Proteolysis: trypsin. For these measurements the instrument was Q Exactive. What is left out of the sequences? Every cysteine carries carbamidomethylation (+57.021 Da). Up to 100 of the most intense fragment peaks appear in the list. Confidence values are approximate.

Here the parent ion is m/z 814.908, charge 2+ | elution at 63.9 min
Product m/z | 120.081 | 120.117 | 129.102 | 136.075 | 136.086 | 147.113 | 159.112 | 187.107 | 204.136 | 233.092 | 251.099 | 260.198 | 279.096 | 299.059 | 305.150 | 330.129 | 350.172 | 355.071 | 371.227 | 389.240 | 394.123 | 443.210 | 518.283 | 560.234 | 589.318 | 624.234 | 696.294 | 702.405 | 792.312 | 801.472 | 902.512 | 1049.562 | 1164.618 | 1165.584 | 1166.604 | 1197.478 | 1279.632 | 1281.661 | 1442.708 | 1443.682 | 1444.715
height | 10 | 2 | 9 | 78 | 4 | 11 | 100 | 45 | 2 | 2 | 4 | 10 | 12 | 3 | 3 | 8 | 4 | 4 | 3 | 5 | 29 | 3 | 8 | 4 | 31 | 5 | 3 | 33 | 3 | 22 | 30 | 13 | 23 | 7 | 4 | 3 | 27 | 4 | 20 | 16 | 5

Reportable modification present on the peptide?
Nope.

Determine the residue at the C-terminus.
K, lysine.

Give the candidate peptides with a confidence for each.
SVYDDFTVIAEELK
Conf.: 99%
Competing matches: none in contention

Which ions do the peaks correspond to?
147.113: y_1, 260.198: y_2, 389.240: y_3, 518.283: y_4, 589.318: y_5, 702.405: y_6, 801.472: y_7, 902.512: y_8, 1164.618: y_10, 1279.632: y_11, 1442.708: y_12, 187.107: b_2, 350.172: b_3, 129.102: y_1-H2O, 371.227: y_3-H2O, 159.112: a_2, 279.096: internal YD, 330.129: internal AEE, 394.123: internal YDD, 120.081: imm. F, 136.075: imm. Y

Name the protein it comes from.
General stress protein 20U (dps, P80879), residues 95 to 108.

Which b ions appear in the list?
b2 and b3.

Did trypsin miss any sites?
No site was missed.

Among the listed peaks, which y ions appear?
y1, y2, y3, y4, y5, y6, y7, y8, y10, y11 and y12.